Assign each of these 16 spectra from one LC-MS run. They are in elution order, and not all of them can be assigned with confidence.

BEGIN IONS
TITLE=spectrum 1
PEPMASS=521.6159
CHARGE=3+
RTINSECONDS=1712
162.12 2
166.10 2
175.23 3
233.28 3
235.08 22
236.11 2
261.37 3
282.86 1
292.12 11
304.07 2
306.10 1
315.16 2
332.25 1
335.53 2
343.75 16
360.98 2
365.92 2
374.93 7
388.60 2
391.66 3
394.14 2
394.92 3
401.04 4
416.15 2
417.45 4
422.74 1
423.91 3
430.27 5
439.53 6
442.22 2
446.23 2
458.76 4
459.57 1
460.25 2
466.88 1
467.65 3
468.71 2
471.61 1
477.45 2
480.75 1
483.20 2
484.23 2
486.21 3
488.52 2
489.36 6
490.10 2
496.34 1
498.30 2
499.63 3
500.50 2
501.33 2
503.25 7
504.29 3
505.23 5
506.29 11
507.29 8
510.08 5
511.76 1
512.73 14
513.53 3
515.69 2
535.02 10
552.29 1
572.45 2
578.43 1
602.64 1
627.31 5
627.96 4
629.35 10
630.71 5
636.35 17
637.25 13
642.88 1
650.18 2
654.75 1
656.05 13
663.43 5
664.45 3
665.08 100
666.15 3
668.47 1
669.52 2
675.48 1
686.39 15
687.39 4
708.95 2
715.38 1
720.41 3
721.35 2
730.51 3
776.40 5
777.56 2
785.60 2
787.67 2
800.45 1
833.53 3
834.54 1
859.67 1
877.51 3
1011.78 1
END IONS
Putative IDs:
1. PHPYPALTPEQK[Carbamidomethyl]K, 70%
Identified fragments:
  235.08 b2+
  343.75 y5++
  535.02 y9++
  656.05 y11-H2O++
  663.43 b6+
  664.45 b6+ isotope
  665.08 y11++
  686.39 y5+
  687.39 y5+ isotope
  708.95 b12++
  776.40 b7+
  777.56 b7+ isotope
  877.51 b8+

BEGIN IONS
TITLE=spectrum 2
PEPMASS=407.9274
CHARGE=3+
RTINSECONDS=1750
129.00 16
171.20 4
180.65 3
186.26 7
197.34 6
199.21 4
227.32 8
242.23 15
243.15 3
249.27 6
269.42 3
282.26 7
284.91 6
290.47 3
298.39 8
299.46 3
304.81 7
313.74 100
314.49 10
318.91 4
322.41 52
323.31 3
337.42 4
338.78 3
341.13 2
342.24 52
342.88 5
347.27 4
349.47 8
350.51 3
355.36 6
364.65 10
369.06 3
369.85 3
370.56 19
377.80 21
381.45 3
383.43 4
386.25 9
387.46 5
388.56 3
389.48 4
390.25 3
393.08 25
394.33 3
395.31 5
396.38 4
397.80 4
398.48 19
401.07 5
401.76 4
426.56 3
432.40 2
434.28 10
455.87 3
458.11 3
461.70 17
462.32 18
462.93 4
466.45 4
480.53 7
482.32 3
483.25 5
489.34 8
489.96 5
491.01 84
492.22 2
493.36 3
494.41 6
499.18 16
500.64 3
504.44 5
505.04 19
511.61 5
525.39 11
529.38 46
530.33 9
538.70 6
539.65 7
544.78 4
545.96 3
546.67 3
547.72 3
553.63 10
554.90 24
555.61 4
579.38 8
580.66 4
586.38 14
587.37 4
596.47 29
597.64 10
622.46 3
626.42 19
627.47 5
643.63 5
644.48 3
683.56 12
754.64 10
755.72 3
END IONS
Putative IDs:
1. IKIIAPPE[Carbamidomethyl]RK, 25%
2. IK[Carbamidomethyl]IIAPPERK, 15%
3. IKIIAPPERK[Carbamidomethyl], 5%
The peaks do not settle the modification site.
Identified fragments (best match):
  242.23 b2+
  342.24 y5++
  355.36 b3+
  370.56 y9+++
  377.80 y6++
  434.28 y7++
  489.34 y3+
  491.01 y8++
  529.38 b9-H2O++
  554.90 y9++
  586.38 y4+
  587.37 y4+ isotope
  683.56 y5+
  754.64 y6+
  755.72 y6+ isotope

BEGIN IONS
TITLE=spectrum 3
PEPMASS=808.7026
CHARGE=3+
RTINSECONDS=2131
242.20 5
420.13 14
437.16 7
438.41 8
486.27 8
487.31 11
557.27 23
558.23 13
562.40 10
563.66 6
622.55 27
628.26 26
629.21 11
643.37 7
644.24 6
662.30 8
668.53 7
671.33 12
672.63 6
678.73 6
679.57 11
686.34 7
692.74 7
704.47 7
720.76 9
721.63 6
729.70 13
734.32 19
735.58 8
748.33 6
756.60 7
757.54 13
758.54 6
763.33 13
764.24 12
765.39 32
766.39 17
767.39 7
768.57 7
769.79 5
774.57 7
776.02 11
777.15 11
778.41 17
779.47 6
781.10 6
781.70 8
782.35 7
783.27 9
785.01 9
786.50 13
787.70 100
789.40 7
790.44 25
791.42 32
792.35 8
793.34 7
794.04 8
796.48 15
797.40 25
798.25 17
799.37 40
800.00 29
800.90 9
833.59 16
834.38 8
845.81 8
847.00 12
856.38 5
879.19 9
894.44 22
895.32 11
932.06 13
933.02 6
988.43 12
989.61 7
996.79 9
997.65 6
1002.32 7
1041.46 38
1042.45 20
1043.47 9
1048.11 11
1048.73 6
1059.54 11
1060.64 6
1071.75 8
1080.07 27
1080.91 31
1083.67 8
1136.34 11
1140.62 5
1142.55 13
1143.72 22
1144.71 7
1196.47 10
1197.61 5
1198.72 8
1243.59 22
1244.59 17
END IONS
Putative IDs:
1. HQGVM[Oxidation]VGMGQK[Carbamidomethyl]DSYVGDEAQSK, 50%
2. HQGVM[Oxidation]VGMGQKD[Carbamidomethyl]SYVGDEAQSK, 15%
The peaks do not settle the modification site.
Identified fragments (best match):
  562.40 y5+
  671.33 b12++
  734.32 y7+
  756.60 y13++
  763.33 y21+++
  785.01 y14++
  787.70 b14-H2O++ or b14-NH3++
  796.48 b14++
  833.59 y8+
  845.81 b15++
  856.38 b8+
  879.19 y16++
  932.06 b17++
  1041.46 b10+
  1042.45 b10+ isotope
  1080.07 y20++
  1083.67 y10+

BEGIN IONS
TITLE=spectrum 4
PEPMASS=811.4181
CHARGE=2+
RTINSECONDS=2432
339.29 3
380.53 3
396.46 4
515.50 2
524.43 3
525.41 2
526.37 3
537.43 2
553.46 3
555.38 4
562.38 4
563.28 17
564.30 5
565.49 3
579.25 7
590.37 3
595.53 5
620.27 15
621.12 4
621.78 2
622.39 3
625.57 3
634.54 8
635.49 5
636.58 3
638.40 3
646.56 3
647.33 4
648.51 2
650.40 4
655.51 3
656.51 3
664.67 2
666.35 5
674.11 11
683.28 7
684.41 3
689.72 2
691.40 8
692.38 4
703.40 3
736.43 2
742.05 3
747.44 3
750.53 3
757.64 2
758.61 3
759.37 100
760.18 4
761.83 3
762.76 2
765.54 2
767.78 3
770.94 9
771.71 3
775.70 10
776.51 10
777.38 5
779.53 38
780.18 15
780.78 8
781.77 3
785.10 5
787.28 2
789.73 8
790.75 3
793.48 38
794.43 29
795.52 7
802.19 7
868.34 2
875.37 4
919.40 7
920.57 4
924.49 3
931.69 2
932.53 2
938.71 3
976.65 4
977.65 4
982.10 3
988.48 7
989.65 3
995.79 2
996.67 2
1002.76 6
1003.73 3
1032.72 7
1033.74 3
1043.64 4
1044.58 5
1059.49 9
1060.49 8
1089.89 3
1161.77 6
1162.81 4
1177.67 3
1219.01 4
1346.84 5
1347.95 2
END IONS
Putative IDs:
1. M[Oxidation]QK[Carbamidomethyl]EITALAPSTMK, 25%
2. M[Oxidation]QKE[Carbamidomethyl]ITALAPSTMK, 10%
3. [Carbamidomethyl]-M[Oxidation]QKEITALAPSTMK, 5%
The peaks do not settle the modification site.
Identified fragments (best match):
  563.28 y5+
  564.30 y5+ isotope
  590.37 b4+
  634.54 y6+
  674.11 y12++
  703.40 b5+
  747.44 y7+
  787.28 b6-NH3+
  875.37 b7+
  919.40 y9+
  920.57 y9+ isotope
  988.48 b8+
  989.65 b8+ isotope
  1059.49 b9+
  1346.84 y12+
  1347.95 y12+ isotope

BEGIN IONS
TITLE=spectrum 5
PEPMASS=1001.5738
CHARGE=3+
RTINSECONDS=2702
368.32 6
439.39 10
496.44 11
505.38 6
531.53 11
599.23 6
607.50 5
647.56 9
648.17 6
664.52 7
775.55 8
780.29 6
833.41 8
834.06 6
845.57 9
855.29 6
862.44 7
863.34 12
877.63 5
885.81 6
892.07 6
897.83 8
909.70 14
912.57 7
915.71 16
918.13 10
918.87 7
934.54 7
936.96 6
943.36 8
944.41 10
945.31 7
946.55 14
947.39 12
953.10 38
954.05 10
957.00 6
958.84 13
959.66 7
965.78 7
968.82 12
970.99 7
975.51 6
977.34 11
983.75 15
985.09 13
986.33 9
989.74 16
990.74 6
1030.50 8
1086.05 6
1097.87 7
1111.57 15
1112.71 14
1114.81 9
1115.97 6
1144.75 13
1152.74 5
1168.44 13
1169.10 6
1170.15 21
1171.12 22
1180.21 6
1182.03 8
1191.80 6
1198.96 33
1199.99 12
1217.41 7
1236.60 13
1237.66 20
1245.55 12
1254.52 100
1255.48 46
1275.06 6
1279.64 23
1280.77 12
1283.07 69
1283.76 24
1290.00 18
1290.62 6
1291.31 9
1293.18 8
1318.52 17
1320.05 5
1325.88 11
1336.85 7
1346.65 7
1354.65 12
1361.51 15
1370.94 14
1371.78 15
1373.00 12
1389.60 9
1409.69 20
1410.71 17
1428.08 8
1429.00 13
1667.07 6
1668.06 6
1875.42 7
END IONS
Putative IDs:
1. KPAAAPAPAPAPAPAPAKPKEEK[Carbamidomethyl]IDLSAIK, 35%
2. KPAAAPAPAPAPAPAPAKPKEEKID[Carbamidomethyl]LSAIK, 25%
3. KPAAAPAPAPAPAPAPAKPKEE[Carbamidomethyl]KIDLSAIK, 5%
The peaks do not settle the modification site.
Identified fragments (best match):
  368.32 b4+
  439.39 b5+
  531.53 y5+
  599.23 y16+++
  607.50 b7+
  775.55 b9+
  892.07 b20-H2O++
  897.83 y16++
  943.36 b11+
  944.41 y8+
  945.31 y8+ isotope
  946.55 y17++
  953.10 b29+++
  965.78 b21++
  1111.57 b13+
  1114.81 y21++
  1170.15 b24-H2O++
  1191.80 b14-NH3+
  1198.96 y23++
  1236.60 b25++
  1279.64 b15+
  1280.77 b15+ isotope
  1283.07 y25++
  1293.18 b26++
  1318.52 y26++
  1336.85 b27++
  1389.60 y28++
  1429.00 b29++ or y29-H2O++

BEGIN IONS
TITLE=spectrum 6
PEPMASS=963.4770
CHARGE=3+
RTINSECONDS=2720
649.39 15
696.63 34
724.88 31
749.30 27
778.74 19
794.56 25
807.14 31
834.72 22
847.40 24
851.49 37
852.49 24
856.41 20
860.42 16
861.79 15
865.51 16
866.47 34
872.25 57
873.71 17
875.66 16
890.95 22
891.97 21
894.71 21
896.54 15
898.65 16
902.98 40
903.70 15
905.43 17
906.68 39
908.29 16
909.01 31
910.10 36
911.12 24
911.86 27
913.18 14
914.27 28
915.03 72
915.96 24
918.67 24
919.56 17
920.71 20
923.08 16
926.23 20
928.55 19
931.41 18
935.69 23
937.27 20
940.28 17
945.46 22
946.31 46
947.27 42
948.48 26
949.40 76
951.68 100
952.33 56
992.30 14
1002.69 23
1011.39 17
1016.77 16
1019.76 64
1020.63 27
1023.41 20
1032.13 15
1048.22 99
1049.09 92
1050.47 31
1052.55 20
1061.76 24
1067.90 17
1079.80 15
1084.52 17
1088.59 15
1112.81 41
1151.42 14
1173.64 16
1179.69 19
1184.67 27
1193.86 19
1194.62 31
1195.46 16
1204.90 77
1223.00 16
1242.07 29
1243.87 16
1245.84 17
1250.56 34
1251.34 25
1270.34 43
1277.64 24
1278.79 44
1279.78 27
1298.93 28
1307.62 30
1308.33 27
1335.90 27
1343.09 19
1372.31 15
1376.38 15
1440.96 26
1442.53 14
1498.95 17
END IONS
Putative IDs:
1. FKLNYKPQEEYPD[Carbamidomethyl]LSKHNNHMAK, 25%
2. FKLNYKPQE[Carbamidomethyl]EYPDLSKHNNHMAK, 10%
3. FKLNYKPQEE[Carbamidomethyl]YPDLSKHNNHMAK, 10%
The peaks do not settle the modification site.
Identified fragments (best match):
  724.88 y12++
  794.56 b6+
  851.49 y7+
  852.49 y7+ isotope
  911.86 b14++
  935.69 y15++
  1019.76 b16++ or b8+
  1048.22 y17++
  1179.69 y10+
  1250.56 y20++
  1277.64 b10+
  1307.62 y21++

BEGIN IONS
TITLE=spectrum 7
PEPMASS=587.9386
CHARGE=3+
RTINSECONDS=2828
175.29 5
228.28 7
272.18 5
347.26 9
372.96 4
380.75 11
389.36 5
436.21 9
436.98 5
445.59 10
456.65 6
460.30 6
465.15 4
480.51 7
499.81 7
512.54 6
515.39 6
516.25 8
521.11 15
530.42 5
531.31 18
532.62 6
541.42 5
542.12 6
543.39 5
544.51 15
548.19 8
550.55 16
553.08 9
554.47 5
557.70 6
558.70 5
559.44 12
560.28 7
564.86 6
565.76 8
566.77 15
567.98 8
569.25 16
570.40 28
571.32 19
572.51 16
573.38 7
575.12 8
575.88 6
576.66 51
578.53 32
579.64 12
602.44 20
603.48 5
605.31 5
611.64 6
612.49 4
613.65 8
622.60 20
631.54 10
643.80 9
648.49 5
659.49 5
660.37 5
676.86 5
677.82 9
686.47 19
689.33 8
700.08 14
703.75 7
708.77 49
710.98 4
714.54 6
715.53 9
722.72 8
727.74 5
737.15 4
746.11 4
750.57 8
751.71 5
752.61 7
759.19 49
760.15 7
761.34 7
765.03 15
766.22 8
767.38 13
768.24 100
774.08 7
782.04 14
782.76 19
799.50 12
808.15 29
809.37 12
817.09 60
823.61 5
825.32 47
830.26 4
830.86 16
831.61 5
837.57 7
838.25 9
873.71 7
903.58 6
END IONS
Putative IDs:
1. LNYKPQEEYPDLSK and a calcium ion in place of two protons (+37.947 Da), position not fixed by the fragments, 90%
Protein match: Creatine kinase M-type (Ckm, P07310)
Identified fragments:
  228.28 b2+
  347.26 y3+
  380.75 y6++
  445.59 y7++
  550.55 y13+++
  622.60 y10++
  686.47 y11++
  708.77 b11++
  765.03 b12++
  768.24 y12++
  799.50 b13-H2O++
  825.32 y13++

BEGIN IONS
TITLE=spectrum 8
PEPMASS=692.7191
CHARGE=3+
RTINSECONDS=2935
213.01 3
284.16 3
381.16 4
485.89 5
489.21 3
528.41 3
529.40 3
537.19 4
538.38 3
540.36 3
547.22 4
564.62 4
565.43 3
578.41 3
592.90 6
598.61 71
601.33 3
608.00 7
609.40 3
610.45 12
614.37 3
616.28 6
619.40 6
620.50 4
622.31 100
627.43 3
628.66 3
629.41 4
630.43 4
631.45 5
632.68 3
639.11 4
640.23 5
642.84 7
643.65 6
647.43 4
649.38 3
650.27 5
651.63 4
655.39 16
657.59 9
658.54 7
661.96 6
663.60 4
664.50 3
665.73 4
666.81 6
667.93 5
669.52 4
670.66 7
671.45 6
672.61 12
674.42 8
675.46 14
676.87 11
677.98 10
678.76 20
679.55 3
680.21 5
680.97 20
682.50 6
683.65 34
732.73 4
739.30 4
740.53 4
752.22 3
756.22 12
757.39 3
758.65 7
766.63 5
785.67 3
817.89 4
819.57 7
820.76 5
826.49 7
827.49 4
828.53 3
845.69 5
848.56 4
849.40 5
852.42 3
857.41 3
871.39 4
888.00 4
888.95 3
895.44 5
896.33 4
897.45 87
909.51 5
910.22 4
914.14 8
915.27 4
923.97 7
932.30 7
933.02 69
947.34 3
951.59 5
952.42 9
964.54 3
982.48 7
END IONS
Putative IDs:
1. IVAPGKGILAADESTGSIAKR plus a sodium ion in place of a proton (+21.982 Da), site not determined, 90%
Identified fragments:
  284.16 b3+
  381.16 b4+
  598.61 y18+++
  622.31 y19+++
  631.45 y6+
  655.39 y20+++
  672.61 b14++
  756.22 y15++
  897.45 y18++
  952.42 y9-H2O+

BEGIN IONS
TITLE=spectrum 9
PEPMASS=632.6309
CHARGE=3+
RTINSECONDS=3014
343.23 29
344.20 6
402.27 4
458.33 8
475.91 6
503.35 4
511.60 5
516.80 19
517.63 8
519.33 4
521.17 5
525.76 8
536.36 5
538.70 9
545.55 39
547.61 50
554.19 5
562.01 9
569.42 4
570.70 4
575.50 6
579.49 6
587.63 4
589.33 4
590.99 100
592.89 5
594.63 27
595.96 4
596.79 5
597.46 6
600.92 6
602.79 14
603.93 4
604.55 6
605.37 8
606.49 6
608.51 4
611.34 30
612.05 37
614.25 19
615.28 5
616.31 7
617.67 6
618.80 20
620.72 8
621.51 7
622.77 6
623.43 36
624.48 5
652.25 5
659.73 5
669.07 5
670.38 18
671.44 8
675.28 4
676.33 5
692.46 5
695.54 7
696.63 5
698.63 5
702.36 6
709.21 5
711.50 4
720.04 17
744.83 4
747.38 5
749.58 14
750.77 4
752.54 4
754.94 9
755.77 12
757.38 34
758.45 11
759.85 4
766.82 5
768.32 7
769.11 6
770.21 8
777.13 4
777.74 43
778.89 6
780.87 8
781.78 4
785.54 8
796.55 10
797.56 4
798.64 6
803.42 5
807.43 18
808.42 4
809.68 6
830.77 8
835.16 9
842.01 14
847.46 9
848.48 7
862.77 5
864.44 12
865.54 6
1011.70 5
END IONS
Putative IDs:
1. NGK[Carboxymethyl]YDLDFKSPDDPAR, 70%
Identified fragments:
  343.23 y3+
  458.33 y4+
  516.80 y9++
  614.25 b10++
  670.38 y6+
  671.44 y6+ isotope
  720.04 b12++
  757.38 y7+
  758.45 y7+ isotope
  777.74 b13++
  847.46 b7-NH3+
  864.44 b7+
  865.54 b7+ isotope

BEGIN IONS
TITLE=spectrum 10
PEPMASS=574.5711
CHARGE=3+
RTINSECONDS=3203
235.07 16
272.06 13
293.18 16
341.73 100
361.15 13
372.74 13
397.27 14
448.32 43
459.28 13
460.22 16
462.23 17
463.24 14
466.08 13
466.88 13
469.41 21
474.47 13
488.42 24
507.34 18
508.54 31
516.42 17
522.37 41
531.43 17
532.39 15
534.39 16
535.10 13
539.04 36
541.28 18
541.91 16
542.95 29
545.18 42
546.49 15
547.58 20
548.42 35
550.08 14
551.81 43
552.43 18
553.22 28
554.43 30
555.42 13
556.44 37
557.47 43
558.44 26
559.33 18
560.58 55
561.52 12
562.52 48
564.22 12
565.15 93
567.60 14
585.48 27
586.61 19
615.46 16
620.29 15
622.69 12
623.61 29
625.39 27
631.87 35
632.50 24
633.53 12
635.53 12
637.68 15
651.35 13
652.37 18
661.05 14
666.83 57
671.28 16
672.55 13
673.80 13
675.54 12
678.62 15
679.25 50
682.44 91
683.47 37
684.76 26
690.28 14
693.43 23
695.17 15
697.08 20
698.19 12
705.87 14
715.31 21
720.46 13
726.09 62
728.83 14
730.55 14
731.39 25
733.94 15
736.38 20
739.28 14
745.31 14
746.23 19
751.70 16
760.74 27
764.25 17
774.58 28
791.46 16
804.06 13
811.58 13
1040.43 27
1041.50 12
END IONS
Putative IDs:
1. C[Pyro-carbamidomethyl]KGMC[Carbamidomethyl]SGFEPHSWR, 75%
Identified fragments:
  272.06 b2+
  341.73 y5++
  361.15 y2+
  448.32 y3+
  460.22 b4+
  508.54 y8++
  551.81 y9++
  585.48 y4+
  620.29 b5+
  631.87 y10++
  682.44 y5+
  683.47 y5+ isotope
  726.09 y12++
  764.25 b7+
  774.58 b13++
  811.58 y6+
  1040.43 b9+
  1041.50 b9+ isotope

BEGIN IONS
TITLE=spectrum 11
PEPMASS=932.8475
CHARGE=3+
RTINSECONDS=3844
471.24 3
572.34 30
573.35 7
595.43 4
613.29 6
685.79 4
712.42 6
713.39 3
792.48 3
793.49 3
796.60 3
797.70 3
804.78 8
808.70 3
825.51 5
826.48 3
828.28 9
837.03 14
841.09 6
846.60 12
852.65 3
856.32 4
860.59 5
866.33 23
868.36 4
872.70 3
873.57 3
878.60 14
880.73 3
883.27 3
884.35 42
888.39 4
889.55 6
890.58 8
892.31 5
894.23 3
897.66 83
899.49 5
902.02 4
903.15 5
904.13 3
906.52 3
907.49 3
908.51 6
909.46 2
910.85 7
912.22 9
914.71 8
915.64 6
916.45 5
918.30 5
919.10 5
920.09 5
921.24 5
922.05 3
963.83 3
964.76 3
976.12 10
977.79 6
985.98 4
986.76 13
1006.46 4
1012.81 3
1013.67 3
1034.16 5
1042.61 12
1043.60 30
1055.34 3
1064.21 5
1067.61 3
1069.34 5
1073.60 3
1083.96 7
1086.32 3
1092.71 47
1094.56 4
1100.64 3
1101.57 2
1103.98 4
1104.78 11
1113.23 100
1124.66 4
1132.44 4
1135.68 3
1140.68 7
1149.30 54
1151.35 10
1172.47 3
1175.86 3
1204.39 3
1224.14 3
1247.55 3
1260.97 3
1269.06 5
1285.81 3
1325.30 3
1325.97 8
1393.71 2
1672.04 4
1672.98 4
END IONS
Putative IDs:
1. AENGKLVINGKPITIFQ[Deamidated]ERDPTNIK, 20%
2. AENGKLVINGKPITIFQER[Deamidated]DPTNIK, 5%
The peaks do not settle the modification site.
Identified fragments (best match):
  572.34 y5+
  573.35 y5+ isotope
  613.29 b6+
  712.42 b7+
  713.39 b7+ isotope
  828.28 y22+++ or y14-H2O++
  837.03 y14++
  846.60 b23+++
  866.33 y23+++
  884.35 b24+++
  986.76 y17++
  1092.71 y19++
  1113.23 b20++
  1124.66 b11+
  1149.30 y20++

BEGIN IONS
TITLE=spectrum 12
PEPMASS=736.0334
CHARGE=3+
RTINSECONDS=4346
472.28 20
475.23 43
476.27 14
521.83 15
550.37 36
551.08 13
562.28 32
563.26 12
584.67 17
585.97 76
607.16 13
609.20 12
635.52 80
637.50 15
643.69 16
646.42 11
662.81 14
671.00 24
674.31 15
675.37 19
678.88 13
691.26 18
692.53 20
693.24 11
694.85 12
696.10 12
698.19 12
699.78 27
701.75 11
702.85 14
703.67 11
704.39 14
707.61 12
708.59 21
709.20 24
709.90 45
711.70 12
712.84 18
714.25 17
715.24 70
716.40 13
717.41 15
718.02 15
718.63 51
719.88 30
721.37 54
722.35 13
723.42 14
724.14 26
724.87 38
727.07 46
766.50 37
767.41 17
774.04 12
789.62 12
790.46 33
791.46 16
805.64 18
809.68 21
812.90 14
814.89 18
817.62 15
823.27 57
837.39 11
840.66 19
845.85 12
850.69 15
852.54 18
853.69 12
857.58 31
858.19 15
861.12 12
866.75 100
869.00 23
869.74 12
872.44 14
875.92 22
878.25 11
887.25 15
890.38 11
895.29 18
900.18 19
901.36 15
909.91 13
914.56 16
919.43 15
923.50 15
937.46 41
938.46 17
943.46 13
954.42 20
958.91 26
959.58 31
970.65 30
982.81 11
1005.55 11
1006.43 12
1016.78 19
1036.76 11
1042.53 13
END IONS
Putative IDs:
1. [Carbamidomethyl]-RGTGGVDTAAVGAVFDISNADR, 60%
2. RGTGGVD[Carbamidomethyl]TAAVGAVFDISNADR, 10%
The peaks do not settle the modification site.
Identified fragments (best match):
  475.23 y4+
  476.27 y4+ isotope
  521.83 b11++
  550.37 b12++
  562.28 y5+
  563.26 y5+ isotope
  585.97 b13++
  635.52 b14++
  675.37 y6+
  766.50 b16++
  790.46 y7+
  791.46 y7+ isotope
  823.27 b17++
  861.12 y17++
  866.75 b18++
  872.44 b9+
  923.50 b19++
  937.46 y8+
  938.46 y8+ isotope
  943.46 b10+
  1016.78 b21++
  1042.53 b11+

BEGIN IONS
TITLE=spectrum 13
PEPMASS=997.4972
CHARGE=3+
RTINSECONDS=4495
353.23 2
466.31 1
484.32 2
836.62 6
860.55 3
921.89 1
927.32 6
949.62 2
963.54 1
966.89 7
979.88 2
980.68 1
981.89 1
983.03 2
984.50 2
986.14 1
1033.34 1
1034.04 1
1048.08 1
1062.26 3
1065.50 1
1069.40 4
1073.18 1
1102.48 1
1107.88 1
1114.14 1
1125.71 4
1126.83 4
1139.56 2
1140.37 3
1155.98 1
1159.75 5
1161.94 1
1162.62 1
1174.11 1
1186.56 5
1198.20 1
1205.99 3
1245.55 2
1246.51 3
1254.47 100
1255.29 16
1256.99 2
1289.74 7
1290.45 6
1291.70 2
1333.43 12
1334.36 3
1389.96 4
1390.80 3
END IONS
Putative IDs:
1. VIISAPSADAPMFVMGVNHEK[Carbamidomethyl]YDNSLK, 10%
2. VIISAPSADAPMFVM[Carbamidomethyl]GVNHEKYDNSLK, 5%
3. VIISAPSADAPMFVMGVNHEKYD[Carbamidomethyl]NSLK, 5%
4. VIISAPSADAPMFVMGVNH[Carbamidomethyl]EKYDNSLK, 5%
The peaks do not settle the modification site.
Identified fragments (best match):
  1069.40 y18++
  1254.47 y22++
  1289.74 y23++
  1333.43 y24++
  1389.96 y25++

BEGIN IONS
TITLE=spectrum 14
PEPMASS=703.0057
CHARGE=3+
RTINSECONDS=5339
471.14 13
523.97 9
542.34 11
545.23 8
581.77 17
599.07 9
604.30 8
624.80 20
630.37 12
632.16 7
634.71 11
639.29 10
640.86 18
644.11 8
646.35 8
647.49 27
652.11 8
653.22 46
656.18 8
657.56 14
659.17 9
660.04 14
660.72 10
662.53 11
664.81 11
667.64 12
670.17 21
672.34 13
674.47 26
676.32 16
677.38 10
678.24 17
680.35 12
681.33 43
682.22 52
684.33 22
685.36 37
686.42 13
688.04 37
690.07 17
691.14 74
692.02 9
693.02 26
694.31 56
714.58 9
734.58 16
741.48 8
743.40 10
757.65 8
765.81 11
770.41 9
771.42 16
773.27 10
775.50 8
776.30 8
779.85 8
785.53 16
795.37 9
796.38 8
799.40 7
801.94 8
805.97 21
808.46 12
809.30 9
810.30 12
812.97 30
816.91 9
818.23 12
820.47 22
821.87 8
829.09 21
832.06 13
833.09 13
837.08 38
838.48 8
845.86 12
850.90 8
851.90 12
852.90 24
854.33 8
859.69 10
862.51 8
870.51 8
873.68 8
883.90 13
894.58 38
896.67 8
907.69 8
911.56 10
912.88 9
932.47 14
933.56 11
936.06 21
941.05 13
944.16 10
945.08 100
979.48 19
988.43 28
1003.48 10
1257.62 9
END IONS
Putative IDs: not identified

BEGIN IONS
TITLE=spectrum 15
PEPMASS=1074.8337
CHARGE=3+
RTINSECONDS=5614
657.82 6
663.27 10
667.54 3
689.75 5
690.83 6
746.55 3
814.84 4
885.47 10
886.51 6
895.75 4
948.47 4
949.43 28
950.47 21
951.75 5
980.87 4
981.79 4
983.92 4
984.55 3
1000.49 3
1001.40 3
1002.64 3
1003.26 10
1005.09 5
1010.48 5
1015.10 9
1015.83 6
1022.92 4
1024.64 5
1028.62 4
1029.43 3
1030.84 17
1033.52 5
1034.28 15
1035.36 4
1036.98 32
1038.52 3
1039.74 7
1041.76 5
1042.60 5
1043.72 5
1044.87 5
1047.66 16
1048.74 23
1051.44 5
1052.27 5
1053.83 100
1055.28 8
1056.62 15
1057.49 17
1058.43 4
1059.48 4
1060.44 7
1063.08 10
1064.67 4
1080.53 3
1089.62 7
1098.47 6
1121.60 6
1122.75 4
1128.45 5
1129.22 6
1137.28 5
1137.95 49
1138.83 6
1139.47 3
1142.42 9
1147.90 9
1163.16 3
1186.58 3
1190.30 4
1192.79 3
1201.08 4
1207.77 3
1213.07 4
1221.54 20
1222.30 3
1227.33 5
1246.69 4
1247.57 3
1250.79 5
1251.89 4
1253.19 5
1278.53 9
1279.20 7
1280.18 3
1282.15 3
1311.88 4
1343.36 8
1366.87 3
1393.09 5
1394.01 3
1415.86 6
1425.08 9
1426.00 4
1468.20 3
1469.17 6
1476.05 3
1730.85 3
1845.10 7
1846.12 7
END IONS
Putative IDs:
1. DTGTYEDFVEGLRVFDKEGN[Deamidated]GTVM[Oxidation]GAELR, 90%
PTMs: deamidation on N20 and oxidation on M24 | Molecular formula: C138H212N36O51S | Precursor mass error: -0.9 ppm | Matched intensity: 29% | Protein match: Myosin light chain 3 (Myl3, P09542)
Identified fragments:
  948.47 y17++
  949.43 y9+
  950.47 y9+ isotope
  1003.26 y27+++
  1005.09 y18++
  1030.84 y28-H2O+++ or y28-NH3+++
  1033.52 y19++
  1036.98 y28+++
  1121.60 y11+
  1122.75 y11+ isotope
  1137.95 b20++
  1147.90 y21++
  1221.54 y22++
  1278.53 y23++
  1425.08 y25++
  1468.20 b27++

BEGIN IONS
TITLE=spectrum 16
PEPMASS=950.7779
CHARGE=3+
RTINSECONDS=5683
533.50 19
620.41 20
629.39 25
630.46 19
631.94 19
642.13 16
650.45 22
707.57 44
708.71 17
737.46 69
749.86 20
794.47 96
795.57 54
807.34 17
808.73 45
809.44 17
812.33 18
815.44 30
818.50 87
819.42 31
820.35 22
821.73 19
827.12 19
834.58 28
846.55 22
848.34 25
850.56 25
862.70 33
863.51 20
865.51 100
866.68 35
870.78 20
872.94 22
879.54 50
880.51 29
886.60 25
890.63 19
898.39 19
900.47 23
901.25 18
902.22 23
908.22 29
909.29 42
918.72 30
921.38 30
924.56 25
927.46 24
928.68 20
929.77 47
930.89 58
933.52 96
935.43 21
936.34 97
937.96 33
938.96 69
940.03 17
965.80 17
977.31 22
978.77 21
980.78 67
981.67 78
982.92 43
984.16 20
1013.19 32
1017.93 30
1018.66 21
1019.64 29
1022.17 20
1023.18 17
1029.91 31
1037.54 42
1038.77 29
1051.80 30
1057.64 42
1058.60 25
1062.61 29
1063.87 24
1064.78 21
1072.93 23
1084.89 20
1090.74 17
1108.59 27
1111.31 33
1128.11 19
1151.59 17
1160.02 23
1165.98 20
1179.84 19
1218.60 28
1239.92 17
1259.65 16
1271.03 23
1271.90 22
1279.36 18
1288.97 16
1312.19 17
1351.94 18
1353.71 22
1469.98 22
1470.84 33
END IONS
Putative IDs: no peptide assigned

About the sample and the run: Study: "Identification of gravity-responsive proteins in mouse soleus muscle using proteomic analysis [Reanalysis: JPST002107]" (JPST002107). The biological source of the sample is Mus musculus. Recorded for this sample: strain: C57BL/6J; material: soleus muscle; treatment: hypergravity. The proteins underwent trypsin digestion. The measurements were made on LTQ Orbitrap Elite. Expect fragment mass errors of up to 0.5 m/z.